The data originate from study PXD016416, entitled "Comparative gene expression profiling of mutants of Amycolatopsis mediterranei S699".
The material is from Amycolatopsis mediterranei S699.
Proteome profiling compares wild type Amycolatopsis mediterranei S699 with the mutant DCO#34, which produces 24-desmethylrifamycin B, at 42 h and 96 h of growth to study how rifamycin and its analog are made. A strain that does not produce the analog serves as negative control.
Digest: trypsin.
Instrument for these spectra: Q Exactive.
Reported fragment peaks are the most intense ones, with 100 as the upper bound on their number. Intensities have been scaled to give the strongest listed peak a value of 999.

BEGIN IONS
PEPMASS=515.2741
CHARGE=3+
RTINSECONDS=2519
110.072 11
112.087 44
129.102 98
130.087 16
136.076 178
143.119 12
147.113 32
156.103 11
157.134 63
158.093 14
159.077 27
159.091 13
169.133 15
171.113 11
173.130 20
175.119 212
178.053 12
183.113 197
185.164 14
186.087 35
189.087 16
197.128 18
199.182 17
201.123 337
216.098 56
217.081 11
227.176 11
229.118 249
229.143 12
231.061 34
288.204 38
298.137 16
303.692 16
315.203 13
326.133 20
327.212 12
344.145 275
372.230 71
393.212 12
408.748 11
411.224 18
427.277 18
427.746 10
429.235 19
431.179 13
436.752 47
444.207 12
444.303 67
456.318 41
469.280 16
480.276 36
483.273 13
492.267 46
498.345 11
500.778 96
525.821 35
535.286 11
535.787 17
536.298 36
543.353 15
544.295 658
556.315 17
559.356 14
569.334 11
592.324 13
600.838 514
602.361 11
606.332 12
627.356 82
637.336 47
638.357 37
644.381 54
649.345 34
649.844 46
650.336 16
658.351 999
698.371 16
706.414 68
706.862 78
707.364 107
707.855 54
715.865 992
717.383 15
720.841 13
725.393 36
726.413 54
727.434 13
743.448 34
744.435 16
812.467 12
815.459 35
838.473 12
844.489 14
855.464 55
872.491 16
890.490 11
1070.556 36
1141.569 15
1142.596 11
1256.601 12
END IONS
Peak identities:
y1: 175.12
y3: 444.30
y5: 644.38
y6: 743.45
y6^2: 372.23
y7: 872.49
y7^2: 436.75
y8^2: 500.78
y9^2: 544.30
y10^2: 600.84
y11^2: 658.35
y12^2: 715.87
b2: 229.12
b3: 344.15
y1-NH3: 158.09
y3-NH3: 427.28
y4-NH3: 556.32
y5-NH3: 627.36
y7-NH3: 855.46
y7-H2O^2: 427.75
y8-NH3^2: 492.27
y9-NH3: 1070.56
y9-H2O^2: 535.29
y9-NH3^2: 535.79
y10-NH3^2: 592.32
y11-H2O^2: 649.35
y11-NH3^2: 649.84
y12-H2O^2: 706.86
b3-H2O: 326.13
a2: 201.12
internal-VA-CO: 143.12
internal-VA: 171.11
internal-SQ: 216.10
internal-DD: 231.06
internal-DDLS: 431.18
internal-DLSQ: 444.21
immonium R-NH3: 112.09
y12-H2O^2 iso1: 707.36
Putative IDs: {"LDDLSQEVAELRR": 0.99}
Modified residues: none; Chemical formula: C64H110N20O24; Intensity explained: 76%; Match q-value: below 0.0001; Species: Amycolatopsis mediterranei; Measured neutral mass: 1542.800 Da; Order not shown by the fragments: A9-E10, L11-R12